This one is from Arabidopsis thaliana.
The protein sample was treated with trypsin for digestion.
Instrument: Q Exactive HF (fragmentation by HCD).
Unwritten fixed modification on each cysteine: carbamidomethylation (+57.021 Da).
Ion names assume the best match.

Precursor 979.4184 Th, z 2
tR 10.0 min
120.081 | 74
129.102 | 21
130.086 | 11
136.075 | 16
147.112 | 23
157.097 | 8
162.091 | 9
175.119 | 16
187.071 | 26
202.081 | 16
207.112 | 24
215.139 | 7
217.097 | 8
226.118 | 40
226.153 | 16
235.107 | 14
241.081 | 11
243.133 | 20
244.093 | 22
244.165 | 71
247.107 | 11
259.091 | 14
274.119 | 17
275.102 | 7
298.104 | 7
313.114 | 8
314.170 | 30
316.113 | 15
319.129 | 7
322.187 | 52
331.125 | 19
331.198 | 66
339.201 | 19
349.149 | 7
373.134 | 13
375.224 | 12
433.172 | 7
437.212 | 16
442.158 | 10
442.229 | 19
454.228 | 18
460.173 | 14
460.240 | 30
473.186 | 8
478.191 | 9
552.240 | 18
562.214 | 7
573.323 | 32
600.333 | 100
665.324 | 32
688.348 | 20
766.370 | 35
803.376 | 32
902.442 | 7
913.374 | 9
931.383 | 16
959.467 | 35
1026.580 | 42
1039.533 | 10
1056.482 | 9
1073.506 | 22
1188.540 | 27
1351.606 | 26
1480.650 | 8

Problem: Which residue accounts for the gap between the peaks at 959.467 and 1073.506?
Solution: Here the gap is 114.039, a match for asparagine (N) with its residue mass of 114.043.

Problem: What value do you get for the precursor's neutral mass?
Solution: First m/z − 1.00728, then × 2: 1956.822 Da.

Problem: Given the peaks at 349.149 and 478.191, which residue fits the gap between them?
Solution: The spacing of 129.042 matches glutamate (E), whose residue mass is 129.043.

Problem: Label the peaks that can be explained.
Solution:
120.08 → immonium F
129.10 → y1-H2O
130.09 → y1-NH3
136.08 → immonium Y
147.11 → y1
157.10 → internal GV
187.07 → internal GE
202.08 → internal SGG
207.11 → a2
215.14 → internal IE-CO
217.10 → b2-H2O
226.15 → y2-H2O
235.11 → b2
241.08 → internal EE-H2O
243.13 → internal IE
244.09 → internal GGE
244.17 → y2
259.09 → internal EE
274.12 → b3-H2O
298.10 → internal GEE-H2O
314.17 → y3-NH3
316.11 → internal GEE
331.13 → internal SGGE
331.20 → y3
349.15 → b4
373.13 → internal GGEE
442.23 → y4-H2O
460.24 → y4
473.19 → internal DDIE
478.19 → b5
573.32 → y5
688.35 → y6
803.38 → y7
902.44 → y8
959.47 → y9
1056.48 → y10-NH3
1073.51 → y10
1188.54 → y11
1351.61 → y12
1480.65 → y13

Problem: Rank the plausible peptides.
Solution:
#1 FSGGEEYDNGVDDIESPK [99%]